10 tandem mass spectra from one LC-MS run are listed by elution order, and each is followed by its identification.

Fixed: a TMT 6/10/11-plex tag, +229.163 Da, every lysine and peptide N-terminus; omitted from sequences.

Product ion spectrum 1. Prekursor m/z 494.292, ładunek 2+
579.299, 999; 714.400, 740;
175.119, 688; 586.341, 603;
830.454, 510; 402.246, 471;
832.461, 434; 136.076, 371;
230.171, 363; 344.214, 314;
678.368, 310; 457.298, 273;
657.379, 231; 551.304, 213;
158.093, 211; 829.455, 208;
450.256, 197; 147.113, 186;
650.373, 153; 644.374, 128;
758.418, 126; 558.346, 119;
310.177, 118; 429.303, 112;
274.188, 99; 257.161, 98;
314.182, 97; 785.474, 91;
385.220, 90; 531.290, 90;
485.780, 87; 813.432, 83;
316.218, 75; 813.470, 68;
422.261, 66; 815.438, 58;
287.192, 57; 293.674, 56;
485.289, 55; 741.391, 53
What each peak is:
mz,ion
175.119,y1 +R
274.188,y2 +V
402.246,y4 +AG
531.290,y5 +E
644.374,y6 +L
344.214,b1 +N
457.298,b2 +L
586.341,b3 +E
657.379,b4 +A
714.400,b5 +G
813.470,b6 +V
158.093,y1-NH3
257.161,y2-NH3
314.182,y3-NH3
385.220,y4-NH3
316.218,a1
429.303,a2
558.346,a3
785.474,a6
485.289,precursor-H2O²⁺
485.780,precursor-NH3²⁺
230.171,cleaved tag
Candidates, best first:
* NLEAGVR | confident, 99%
Modifications: only the fixed ones
Monoisotopic mass: 986.5712 Da
Intensity explained: 55%
Backbone bonds with an ion: 6 of 6
Precursor neutral mass: 986.569 Da
Stretches of unproven order: none

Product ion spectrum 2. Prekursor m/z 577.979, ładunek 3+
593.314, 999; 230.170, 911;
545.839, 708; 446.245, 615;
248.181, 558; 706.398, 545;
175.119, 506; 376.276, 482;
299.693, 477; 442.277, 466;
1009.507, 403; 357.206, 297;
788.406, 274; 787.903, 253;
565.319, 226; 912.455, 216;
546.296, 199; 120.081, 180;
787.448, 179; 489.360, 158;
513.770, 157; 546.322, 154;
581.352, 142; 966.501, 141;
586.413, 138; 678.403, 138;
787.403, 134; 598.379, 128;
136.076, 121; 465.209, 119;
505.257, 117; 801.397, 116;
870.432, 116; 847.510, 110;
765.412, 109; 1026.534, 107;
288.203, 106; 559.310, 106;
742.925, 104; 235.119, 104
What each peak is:
mz,ion
175.119,y1 +R
442.277,y4 +PVA
598.379,y5 +R
299.693,y5²⁺
357.206,y6²⁺ +D
1026.534,y9 +PSE
513.770,y9²⁺
446.245,b2 +SE
593.314,b3 +F
706.398,b4 +L
581.352,y5-NH3
912.455,y8-NH3
1009.507,y9-NH3
505.257,y9-NH3²⁺
565.319,a3
678.403,a4
120.081,imm F
230.170,cleaved tag
Candidates, best first:
* SEFLPSEDRPVAR | confident, 99%
Modifications: only the fixed ones
Monoisotopic mass: 1730.9154 Da
Intensity explained: 60%
Backbone bonds with an ion: 7 of 12
Precursor neutral mass: 1730.915 Da
Stretches of unproven order: S1-E2, P5-E7, P10-A12

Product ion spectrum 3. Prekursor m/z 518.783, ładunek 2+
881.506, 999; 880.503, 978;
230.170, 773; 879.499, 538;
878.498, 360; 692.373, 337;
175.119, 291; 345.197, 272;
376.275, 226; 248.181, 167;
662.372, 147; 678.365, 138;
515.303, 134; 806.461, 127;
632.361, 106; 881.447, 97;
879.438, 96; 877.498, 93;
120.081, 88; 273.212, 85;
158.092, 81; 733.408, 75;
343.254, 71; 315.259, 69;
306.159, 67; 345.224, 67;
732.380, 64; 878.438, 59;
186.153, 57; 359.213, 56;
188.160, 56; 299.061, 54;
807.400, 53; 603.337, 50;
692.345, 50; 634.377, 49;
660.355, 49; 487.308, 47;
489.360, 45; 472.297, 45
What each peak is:
mz,ion
175.119,y1 +R
692.373,y6
345.197,b1 +D
515.303,b3 +GL
662.372,b4 +F
733.408,b5 +A
158.092,y1-NH3
487.308,a3
634.377,a4
120.081,imm F
230.170,cleaved tag
Candidates, best first:
* DGLFAER | confident, 99%
Modifications: only the fixed ones
Monoisotopic mass: 1035.5552 Da
Intensity explained: 32%
Backbone bonds with an ion: 5 of 6
Precursor neutral mass: 1035.551 Da
Stretches of unproven order: G2-L3

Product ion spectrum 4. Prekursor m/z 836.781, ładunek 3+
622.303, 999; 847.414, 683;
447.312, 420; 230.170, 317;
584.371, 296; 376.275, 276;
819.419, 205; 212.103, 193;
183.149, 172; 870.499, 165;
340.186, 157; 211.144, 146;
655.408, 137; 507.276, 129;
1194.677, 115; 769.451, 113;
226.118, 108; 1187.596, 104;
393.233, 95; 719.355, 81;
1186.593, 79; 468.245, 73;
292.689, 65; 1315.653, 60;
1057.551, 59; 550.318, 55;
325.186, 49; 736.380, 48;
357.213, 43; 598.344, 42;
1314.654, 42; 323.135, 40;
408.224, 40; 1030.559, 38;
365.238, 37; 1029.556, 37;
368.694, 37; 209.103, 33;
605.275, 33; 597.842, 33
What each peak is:
mz,ion
376.275,y1 +K
447.312,y2 +A
584.371,y3 +H
292.689,y3²⁺
655.408,y4 +A
769.451,y5 +N
870.499,y6 +T
1194.677,y9 +PNI
597.842,y9²⁺
393.233,b1 +Y
507.276,b2 +N
622.303,b3 +D
719.355,b4 +P
847.414,b5 +Q
1057.551,b7 +PL
1186.593,b8 +E
1314.654,b9 +Q
605.275,b3-NH3
365.238,a1
819.419,a5
1029.556,a7
183.149,int. PL-CO
209.103,int. AH
211.144,int. PL
212.103,int. PN
226.118,int. PQ
325.186,int. PNI
340.186,int. PLE
468.245,int. QPLE
230.170,cleaved tag
598.344,y9²⁺ isotope
1030.559,a7 isotope
1187.596,b8 isotope
1315.653,b9 isotope
Candidates, best first:
* YNDPQPLEQPNITNAHAK | confident, 99%
Modifications: only the fixed ones
Monoisotopic mass: 2507.3174 Da
Intensity explained: 95%
Backbone bonds with an ion: 14 of 17
Precursor neutral mass: 2507.321 Da
Stretches of unproven order: P6-L7, P10-I12

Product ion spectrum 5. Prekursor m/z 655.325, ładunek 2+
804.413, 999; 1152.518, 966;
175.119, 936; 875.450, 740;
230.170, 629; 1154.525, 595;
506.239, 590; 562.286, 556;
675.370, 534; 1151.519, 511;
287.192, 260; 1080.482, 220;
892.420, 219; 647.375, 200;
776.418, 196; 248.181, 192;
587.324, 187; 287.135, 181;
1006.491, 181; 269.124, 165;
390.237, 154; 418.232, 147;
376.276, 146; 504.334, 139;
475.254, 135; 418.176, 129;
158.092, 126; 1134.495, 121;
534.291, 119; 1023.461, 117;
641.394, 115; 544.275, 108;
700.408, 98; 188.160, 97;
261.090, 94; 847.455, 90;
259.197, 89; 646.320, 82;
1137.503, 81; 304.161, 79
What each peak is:
mz,ion
175.119,y1 +R
304.161,y2 +E
506.239,y4 +AM
892.420,y8
1023.461,y9 +M
287.192,b1 +G
418.232,b2 +M
475.254,b3 +G
562.286,b4 +S
675.370,b5 +L
804.413,b6 +E
875.450,b7 +A
1006.491,b8 +M
158.092,y1-NH3
287.135,y2-NH3
418.176,y3-NH3
544.275,b4-H2O
259.197,a1
390.237,a2
534.291,a4
647.375,a5
776.418,a6
847.455,a7
646.320,precursor-H2O²⁺
261.090,int. ME
230.170,cleaved tag
Candidates, best first:
* GMGSLEAMER | confident, 99%
Modifications: only the fixed ones
Monoisotopic mass: 1308.6369 Da
Intensity explained: 68%
Backbone bonds with an ion: 9 of 9
Precursor neutral mass: 1308.635 Da
Stretches of unproven order: none

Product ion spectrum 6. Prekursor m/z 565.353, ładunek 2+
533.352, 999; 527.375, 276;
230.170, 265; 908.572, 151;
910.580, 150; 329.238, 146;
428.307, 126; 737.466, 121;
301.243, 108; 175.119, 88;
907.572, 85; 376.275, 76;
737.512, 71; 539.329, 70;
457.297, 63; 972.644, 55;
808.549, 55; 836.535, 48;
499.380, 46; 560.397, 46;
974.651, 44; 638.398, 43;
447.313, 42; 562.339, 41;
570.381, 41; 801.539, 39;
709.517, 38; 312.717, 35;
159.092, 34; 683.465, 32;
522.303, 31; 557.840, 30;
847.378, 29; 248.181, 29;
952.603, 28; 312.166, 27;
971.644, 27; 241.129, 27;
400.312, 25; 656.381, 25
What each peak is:
mz,ion
175.119,y1 +R
329.238,b1 +V
428.307,b2 +V
527.375,b3 +V
737.512,b5 +PI
808.549,b6 +A
539.329,y5-CH4SO
638.398,y6-CH4SO
737.466,y7-CH4SO
301.243,a1
400.312,a2
499.380,a3
709.517,a5
533.352,precursor-CH4SO²⁺
230.170,cleaved tag
Candidates, best first:
* VVVPIAM(ox)R | confident, 99%
Modifications: oxidation on M7
Monoisotopic mass: 1128.6892 Da
Intensity explained: 67%
Backbone bonds with an ion: 6 of 7
Precursor neutral mass: 1128.691 Da
Stretches of unproven order: P4-I5

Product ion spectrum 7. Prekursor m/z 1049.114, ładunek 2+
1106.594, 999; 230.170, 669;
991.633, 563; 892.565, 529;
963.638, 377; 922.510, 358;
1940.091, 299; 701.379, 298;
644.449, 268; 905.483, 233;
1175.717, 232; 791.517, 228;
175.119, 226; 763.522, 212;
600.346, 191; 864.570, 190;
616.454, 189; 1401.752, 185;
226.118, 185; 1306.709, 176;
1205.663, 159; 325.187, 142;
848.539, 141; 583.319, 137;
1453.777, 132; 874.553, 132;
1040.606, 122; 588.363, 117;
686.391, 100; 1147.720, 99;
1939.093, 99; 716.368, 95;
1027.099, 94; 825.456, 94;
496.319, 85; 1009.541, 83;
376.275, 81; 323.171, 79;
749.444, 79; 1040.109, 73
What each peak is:
mz,ion
175.119,y1 +R
600.346,y5
825.456,y8 +PGA
922.510,y9 +P
1009.541,y10 +S
1106.594,y11 +P
1205.663,y12 +V
1306.709,y13 +T
1453.777,y14 +F
644.449,b2 +GK
791.517,b3 +F
892.565,b4 +T
991.633,b5 +V
1175.717,b7 +PS
749.444,b11²⁺
583.319,y5-NH3
905.483,y9-NH3
874.553,b4-H2O
616.454,a2
763.522,a3
864.570,a4
963.638,a5
1147.720,a7
1040.109,precursor-H2O²⁺
1040.606,precursor-NH3²⁺
226.118,int. PQ
323.171,int. PPGA
325.187,int. PQV
230.170,cleaved tag
Candidates, best first:
* GKFTVPSPPGAPQVTR | confident, 99%
Modifications: only the fixed ones
Monoisotopic mass: 2096.2148 Da
Intensity explained: 82%
Backbone bonds with an ion: 9 of 15
Precursor neutral mass: 2096.213 Da
Stretches of unproven order: G1-K2, P9-A11, P12-T15

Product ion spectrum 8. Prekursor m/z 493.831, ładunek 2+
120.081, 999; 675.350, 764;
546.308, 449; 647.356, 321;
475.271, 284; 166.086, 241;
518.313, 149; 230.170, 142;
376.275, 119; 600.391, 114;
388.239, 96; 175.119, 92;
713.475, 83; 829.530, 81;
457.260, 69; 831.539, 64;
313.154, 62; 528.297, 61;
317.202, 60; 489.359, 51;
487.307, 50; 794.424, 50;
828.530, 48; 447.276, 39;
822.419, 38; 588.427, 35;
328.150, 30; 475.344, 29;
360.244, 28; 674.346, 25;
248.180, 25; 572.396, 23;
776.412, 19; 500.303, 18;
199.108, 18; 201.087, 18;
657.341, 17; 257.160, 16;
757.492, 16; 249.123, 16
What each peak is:
mz,ion
175.119,y1 +R
487.307,b3 +GIS
600.391,b4 +L
713.475,b5 +L
257.160,y2-NH3
572.396,a4
230.170,cleaved tag
Candidates, best first:
* GISLLVR | fairly confident, 90%
Modifications: only the fixed ones
Monoisotopic mass: 985.6487 Da
Intensity explained: 11%
Backbone bonds with an ion: 4 of 6
Precursor neutral mass: 985.647 Da
Stretches of unproven order: G1-S3

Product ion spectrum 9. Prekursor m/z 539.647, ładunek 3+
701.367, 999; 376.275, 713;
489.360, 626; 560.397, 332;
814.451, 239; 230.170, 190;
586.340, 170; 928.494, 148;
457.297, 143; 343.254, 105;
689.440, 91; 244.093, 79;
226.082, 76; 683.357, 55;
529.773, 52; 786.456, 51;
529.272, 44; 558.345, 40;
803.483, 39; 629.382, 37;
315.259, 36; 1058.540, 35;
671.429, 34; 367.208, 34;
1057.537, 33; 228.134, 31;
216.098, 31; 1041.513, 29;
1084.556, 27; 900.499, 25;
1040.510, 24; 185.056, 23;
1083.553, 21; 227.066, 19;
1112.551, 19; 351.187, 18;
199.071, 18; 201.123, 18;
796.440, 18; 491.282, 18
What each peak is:
mz,ion
376.275,y1 +K
489.360,y2 +L
560.397,y3 +A
689.440,y4 +E
803.483,y5 +N
343.254,b1 +L
457.297,b2 +N
586.340,b3 +E
701.367,b4 +D
814.451,b5 +L
928.494,b6 +N
1057.537,b7 +E
671.429,y4-H2O
786.456,y5-NH3
683.357,b4-H2O
796.440,b5-H2O
1040.510,b7-NH3
315.259,a1
558.345,a3
900.499,a6
216.098,int. NE-CO
226.082,int. NE-H2O
228.134,int. LN
244.093,int. NE
230.170,cleaved tag
1041.513,b7-NH3 isotope
1058.540,b7 isotope
Candidates, best first:
* LNEDLNEALK | confident, 99%
Modifications: only the fixed ones
Monoisotopic mass: 1615.9187 Da
Intensity explained: 93%
Backbone bonds with an ion: 9 of 9
Precursor neutral mass: 1615.919 Da
Stretches of unproven order: none

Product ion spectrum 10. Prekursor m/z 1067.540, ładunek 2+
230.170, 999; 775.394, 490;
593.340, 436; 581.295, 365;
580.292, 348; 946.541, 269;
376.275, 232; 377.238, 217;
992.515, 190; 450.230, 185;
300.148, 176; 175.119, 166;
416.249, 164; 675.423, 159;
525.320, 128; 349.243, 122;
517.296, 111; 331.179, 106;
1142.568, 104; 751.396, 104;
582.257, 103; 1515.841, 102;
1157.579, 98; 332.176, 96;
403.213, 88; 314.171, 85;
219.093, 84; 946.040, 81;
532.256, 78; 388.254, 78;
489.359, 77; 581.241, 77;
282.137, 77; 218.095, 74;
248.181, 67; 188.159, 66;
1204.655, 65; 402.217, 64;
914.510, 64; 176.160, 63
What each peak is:
mz,ion
175.119,y1 +R
593.340,y5
992.515,y9
416.249,b1 +W
517.296,b2 +T
751.396,b4 +FS
1142.568,b7 +LYD
388.254,a1
230.170,cleaved tag
Candidates, best first:
* WTFSLYDINGDGFITR | fairly confident, 90%
Modifications: only the fixed ones
Monoisotopic mass: 2133.0734 Da
Intensity explained: 35%
Backbone bonds with an ion: 6 of 15
Precursor neutral mass: 2133.065 Da
Stretches of unproven order: F3-S4, L5-D7, I8-D11, G12-T15

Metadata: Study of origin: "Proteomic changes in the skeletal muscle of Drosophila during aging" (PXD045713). Species: Drosophila melanogaster. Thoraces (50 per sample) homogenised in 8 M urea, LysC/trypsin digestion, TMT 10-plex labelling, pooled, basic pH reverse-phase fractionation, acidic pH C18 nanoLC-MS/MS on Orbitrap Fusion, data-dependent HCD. Recorded for this sample: run type: fraction series; strain: w1118; material: thorax (skeletal muscle), male; mixed conditions: age 1 week and 8 weeks; fraction: 11. Peptides were generated by digestion with trypsin. Mass spectrometer: Orbitrap Fusion. Fragmentation method: HCD.